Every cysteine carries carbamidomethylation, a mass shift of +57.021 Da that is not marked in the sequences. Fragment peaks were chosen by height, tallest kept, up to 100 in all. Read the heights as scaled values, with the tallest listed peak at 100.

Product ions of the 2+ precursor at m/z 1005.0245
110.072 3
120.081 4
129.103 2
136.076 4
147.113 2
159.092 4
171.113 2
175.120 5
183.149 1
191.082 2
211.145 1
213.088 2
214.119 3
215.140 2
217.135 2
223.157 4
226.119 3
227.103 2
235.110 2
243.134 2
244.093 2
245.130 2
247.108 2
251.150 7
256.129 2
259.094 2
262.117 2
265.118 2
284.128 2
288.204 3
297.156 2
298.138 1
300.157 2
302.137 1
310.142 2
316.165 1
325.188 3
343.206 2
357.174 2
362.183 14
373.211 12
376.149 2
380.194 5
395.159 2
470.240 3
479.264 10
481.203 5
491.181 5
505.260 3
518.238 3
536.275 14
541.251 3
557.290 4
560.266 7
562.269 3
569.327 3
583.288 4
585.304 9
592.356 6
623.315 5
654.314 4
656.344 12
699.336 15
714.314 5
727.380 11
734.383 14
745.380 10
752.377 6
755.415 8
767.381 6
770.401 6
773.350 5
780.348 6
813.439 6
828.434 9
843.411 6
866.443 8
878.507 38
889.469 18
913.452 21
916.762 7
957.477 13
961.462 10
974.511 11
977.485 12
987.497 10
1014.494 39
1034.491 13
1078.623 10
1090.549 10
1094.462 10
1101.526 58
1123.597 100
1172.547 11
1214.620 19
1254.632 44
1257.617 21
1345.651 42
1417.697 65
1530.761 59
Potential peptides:
* HLEVLYMPIYTFAQQR [0.99]
Mods: none
Molecular formula: C94H141N23O24S
Theoretical neutral mass: 2008.0241 Da
Precursor error: +5.2 ppm
Share of listed intensity explained: 37%
Bonds covered: 8 of 15
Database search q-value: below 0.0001
From protein: Kelch motif domain-containing protein (BN1205_010650, V4Z769)
Location: 147-162
Residues whose order the peaks leave open: H1-L2, P8-I9, Y10-Q15
What each peak is: 175.120 y(1); 913.452 y(7); 1123.597 y(9); 1254.632 y(10); 1417.697 y(11); 1530.761 y(12); 251.150 b(2); 380.194 b(3); 479.264 b(4); 592.356 b(5); 755.415 b(6); 505.260 y(8)-NH3++; 362.183 b(3)-H2O; 745.380 b(12)-H2O++; 223.157 a(2); 110.072 imm H; 120.081 imm F; 136.076 imm Y

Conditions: Organisms in this study: Homo sapiens and Toxoplasma gondii RH. Sample details: strain: RH AP2XII-1 mAID / AP2XI-2 mAID; material: infected human foreskin fibroblast cells; genotype: AP2XII-1 and AP2XI-2 conditional double knockdown (auxin-inducible degron); treatment: indole-3-acetic acid (AP2 depletion); time: 48 h; medium: DMEM with 10% fetal bovine serum. Digestion of the proteins employed trypsin. Tandem mass spectra were obtained on Q Exactive HF.